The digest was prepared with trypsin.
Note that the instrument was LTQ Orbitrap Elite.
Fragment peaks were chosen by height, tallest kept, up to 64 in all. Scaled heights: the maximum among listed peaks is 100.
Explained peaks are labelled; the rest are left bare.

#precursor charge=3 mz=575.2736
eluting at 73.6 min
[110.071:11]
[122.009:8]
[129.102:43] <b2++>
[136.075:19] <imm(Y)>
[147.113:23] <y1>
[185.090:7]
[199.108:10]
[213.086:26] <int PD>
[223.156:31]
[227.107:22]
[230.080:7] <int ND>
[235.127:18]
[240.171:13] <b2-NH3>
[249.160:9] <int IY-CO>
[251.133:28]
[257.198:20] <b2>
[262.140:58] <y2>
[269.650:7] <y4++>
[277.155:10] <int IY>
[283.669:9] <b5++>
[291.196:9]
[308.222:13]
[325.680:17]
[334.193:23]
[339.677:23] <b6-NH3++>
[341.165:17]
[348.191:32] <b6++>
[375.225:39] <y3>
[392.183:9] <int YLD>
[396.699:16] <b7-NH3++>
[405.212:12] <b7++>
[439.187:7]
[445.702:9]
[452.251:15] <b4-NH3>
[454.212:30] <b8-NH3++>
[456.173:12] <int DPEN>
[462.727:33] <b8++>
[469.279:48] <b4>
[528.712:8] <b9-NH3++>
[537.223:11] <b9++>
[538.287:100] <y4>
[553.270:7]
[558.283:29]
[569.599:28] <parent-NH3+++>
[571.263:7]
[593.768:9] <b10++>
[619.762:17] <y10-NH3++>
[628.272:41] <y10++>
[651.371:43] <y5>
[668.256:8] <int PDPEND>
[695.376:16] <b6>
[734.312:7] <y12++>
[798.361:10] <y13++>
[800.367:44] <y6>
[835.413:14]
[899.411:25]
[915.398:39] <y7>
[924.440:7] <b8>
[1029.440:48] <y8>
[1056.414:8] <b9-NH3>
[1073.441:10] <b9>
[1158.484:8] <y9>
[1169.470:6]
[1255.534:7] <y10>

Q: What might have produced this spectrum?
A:
1. KKPDPENDC[+45.9877]IYLDK 99%

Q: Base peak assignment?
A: The signal at m/z 538.287 corresponds to y4, namely the last 4 residues (YLDK), charge 1+.

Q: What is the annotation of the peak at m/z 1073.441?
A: The ion b9 gives the peak at m/z 1073.441; it corresponds to the first 9 residues (KKPDPENDC), charge 1+.

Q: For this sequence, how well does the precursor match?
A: The mass error is +1.9 ppm, as the calculated m/z is 575.2725.

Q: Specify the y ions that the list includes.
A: y1, y2, y3, y4, y5, y6, y7, y8, y9, y10, y12 and y13.